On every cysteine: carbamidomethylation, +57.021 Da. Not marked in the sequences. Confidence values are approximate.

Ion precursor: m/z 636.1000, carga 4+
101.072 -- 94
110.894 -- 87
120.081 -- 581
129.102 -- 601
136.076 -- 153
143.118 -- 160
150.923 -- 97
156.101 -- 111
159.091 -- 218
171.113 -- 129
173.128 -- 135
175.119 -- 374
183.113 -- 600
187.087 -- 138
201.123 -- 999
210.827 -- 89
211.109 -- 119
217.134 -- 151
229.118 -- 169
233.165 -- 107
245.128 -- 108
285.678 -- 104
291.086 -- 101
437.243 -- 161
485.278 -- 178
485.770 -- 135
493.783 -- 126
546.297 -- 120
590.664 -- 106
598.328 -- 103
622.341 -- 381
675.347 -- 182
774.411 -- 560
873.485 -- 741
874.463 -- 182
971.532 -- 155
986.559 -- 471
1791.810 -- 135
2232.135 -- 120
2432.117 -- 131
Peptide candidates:
* EVPFKGLEGLQVAWLVVEKNER isolated at M+1 - possible
* EVPFKGLEGLQ[+0.9840]VAWLVVEKNER - unlikely
The extra dalton could be deamidation or an isotope peak.
Source protein: Mitogen-activated protein kinase kinase kinase 20 (MAP3K20, Q9NYL2); Protein's organism: Homo sapiens; Neutral mass: 2540.371 Da (M+1 peak)
Fragment assignments (first sequence): 201.123 a2; 873.485 y7; 120.081 imm F; 774.411 y6; 986.559 y8; 622.341 y10 2+; 175.119 y1; 159.091 imm W; 675.347 y5; 485.278 y8-NH3 2+; 229.118 b2; 437.243 y7 2+; 143.118 internal-GL-CO; 217.134 internal-PF-CO; 171.113 internal-GL; 493.783 y8 2+; 546.297 y4; 211.109 b2-H2O; 245.128 internal-PF; 590.664 y15 3+; 101.072 imm Q

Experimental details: Material from Homo sapiens was analysed. Recorded for this sample: material: peripheral blood mononuclear cells; treatment: inflammatory stimulation plus dexamethasone; extract: cytoplasmic proteins. Digestion protease: trypsin. The peptide ions were fragmented by HCD.